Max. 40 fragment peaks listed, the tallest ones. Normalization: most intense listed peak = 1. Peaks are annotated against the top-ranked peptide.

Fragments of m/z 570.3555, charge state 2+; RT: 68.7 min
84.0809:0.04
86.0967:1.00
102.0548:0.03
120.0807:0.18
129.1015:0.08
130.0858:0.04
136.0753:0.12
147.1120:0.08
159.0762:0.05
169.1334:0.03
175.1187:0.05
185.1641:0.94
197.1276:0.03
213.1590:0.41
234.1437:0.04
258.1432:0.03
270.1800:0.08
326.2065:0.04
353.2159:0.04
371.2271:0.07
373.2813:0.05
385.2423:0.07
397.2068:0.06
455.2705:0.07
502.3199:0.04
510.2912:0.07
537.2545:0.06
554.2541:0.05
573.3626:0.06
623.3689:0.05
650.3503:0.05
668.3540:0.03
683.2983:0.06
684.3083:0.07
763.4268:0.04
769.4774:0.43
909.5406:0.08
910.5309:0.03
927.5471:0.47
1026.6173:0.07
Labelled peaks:
* 84.0809 = imm K-NH3
* 86.0967 = imm L/I
* 102.0548 = imm E
* 129.1015 = y(1)-H2O
* 130.0858 = y(1)-NH3
* 147.1120 = y(1)
* 159.0762 = internal-GT
* 169.1334 = internal-PV-CO
* 185.1641 = a(2)
* 197.1276 = internal-PV
* 213.1590 = b(2)
* 258.1432 = internal-VGT
* 270.1800 = b(3)
* 353.2159 = b(4)-H2O
* 371.2271 = b(4)
* 373.2813 = y(3)
* 385.2423 = y(7)++
* 397.2068 = internal-PVAE
* 455.2705 = y(9)-H2O++
* 502.3199 = y(4)
* 510.2912 = internal-PVAEL
* 573.3626 = y(5)
* 623.3689 = internal-PVAELL
* 769.4774 = y(7)
* 909.5406 = y(9)-H2O
* 927.5471 = y(9)
* 1026.6173 = y(10)
Possible sequences:
1. IVGTPVAELLK - 0.99
PTMs: none | Formula: C53H94N12O15 | Monoisotopic mass: 1138.6962 Da | Precursor mass error: +0.3 ppm | Explained intensity: 84% | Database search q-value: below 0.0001 | Neutral mass: 1138.696 Da

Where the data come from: The sample under study is from Nasonia vitripennis. The protein sample was treated with trypsin for digestion. The instrument in this experiment was Q Exactive HF.